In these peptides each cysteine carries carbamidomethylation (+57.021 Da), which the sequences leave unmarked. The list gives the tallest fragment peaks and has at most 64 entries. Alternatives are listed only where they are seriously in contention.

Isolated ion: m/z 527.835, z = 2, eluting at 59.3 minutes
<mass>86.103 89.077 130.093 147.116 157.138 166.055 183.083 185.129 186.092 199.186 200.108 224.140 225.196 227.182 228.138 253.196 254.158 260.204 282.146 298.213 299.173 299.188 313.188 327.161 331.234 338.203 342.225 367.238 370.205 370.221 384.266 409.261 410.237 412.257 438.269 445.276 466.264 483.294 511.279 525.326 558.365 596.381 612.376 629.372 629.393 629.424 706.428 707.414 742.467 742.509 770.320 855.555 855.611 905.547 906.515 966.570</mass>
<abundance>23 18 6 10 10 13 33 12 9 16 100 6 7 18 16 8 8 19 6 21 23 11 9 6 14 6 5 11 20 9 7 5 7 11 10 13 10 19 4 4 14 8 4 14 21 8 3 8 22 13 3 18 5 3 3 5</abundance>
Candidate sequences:
1. AQIIALNALK - 0.99
Mods: none | Calculated monoisotopic mass: 1053.6546 Da | Cleavages seen: 8 of 9 | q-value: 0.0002 | Observed mass: 1053.655 Da | Order taken from the database: A1-Q2
What each peak is: 147.116 (y1); 260.204 (y2); 331.234 (y3); 445.276 (y4); 558.365 (y5); 629.393 (y6); 742.467 (y7); 855.555 (y8); 200.108 (b2); 313.188 (b3); 612.376 (y6-NH3); 966.570 (y9-NH3); 183.083 (b2-NH3); 706.428 (b7-H2O); 707.414 (b7-NH3); 185.129 (internal IA); 228.138 (internal LN); 298.213 (internal IIA); 299.173 (internal ALN); 370.205 (internal ALNA); 412.257 (internal IALN)

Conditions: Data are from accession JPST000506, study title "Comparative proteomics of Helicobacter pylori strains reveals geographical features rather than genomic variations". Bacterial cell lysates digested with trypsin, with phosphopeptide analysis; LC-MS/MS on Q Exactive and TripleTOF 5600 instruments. The sample: organism: Helicobacter pylori. The proteins were cleaved with trypsin.